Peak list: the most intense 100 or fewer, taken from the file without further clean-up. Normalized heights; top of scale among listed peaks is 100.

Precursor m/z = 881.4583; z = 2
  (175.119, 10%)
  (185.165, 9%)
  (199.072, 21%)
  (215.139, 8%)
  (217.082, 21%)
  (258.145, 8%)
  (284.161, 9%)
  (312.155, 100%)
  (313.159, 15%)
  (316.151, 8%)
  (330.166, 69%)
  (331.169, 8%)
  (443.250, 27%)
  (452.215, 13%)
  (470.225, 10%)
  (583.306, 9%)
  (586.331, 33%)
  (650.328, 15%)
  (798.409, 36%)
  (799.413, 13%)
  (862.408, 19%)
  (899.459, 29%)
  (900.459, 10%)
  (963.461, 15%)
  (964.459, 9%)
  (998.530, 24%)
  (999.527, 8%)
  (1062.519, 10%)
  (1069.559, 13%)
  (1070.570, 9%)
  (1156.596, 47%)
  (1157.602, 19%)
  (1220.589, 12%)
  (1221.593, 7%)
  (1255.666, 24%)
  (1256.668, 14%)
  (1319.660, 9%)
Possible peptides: {"DTLIVSAVTPDLNM(ox)TR": "very high"}
PTMs: oxidation on M14
Mass error: +2.4 ppm
Explained intensity: 92%
Cleavages seen: 9 of 15
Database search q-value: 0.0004
Measured neutral mass: 1760.902 Da
Fragment matches:
175.12 y1
199.07 b2-H2O
215.14 int TL
217.08 b2
258.15 int VSA
312.16 b3-H2O
313.16 b3-H2O+i
330.17 b3
331.17 b3+i
443.25 b4
586.33 y5-CH4SO
650.33 y5
798.41 y7-CH4SO
799.41 y7-CH4SO+i
862.41 y7
899.46 y8-CH4SO
900.46 y8-CH4SO+i
963.46 y8
964.46 y8+i
998.53 y9-CH4SO
999.53 y9-CH4SO+i
1062.52 y9
1069.56 y10-CH4SO
1070.57 y10-CH4SO+i
1156.60 y11-CH4SO
1157.60 y11-CH4SO+i
1220.59 y11
1221.59 y11+i
1255.67 y12-CH4SO
1256.67 y12-CH4SO+i
1319.66 y12

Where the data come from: The digesting enzyme was trypsin. The measurements were made on Q Exactive.